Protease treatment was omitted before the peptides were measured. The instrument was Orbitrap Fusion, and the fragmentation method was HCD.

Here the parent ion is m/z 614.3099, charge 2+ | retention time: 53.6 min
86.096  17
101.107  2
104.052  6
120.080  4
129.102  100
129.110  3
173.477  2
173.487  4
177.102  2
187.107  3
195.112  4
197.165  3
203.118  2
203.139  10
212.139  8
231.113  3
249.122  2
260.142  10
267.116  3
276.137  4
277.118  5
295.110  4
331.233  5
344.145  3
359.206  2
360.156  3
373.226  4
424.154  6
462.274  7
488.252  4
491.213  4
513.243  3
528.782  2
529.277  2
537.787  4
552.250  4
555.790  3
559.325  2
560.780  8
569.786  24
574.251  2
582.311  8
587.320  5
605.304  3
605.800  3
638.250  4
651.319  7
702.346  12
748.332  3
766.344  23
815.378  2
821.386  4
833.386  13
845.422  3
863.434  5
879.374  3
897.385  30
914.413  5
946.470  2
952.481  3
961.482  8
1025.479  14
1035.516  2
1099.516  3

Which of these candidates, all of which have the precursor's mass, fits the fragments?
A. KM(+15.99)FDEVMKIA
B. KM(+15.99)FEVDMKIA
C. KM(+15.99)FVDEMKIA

Answer: B
Matched fragment ions of the b and y series: 11 for A, 13 for B and 11 for C.

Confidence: confident, 99%
Peaks accounted for: imm. L/I (86.10) | a1 (101.11) | imm. M (104.05) | imm. F (120.08) | y2 (203.14) | b2-CH4SO (212.14) | FE-CO internal (249.12) | MK internal (260.14) | M(+15.99)F-CO internal (267.12) | b2 (276.14) | FE internal (277.12) | M(+15.99)F internal (295.11) | y3 (331.23) | EVD internal (344.15) | b3-CH4SO (359.21) | MKI internal (373.23) | M(+15.99)FE internal (424.15) | y4 (462.27) | b4-CH4SO (488.25) | FEVD internal (491.21) | b8(2+) (513.24) | b4 (552.25) | b9-H2O(2+) (560.78) | b9(2+) (569.79) | prec-CH4SO(2+) (582.31) | b5-CH4SO (587.32) | prec-H2O(2+) (605.30) | prec-NH3(2+) (605.80) | b5 (651.32) | b6-CH4SO (702.35) | b6-H2O (748.33) | b6 (766.34) | b7-CH4SO (833.39) | b7-H2O (879.37) | b7 (897.39) | y8 (952.48) | b8-CH4SO (961.48) | b8 (1025.48) | y9-CH4SO (1035.52) | y9 (1099.52)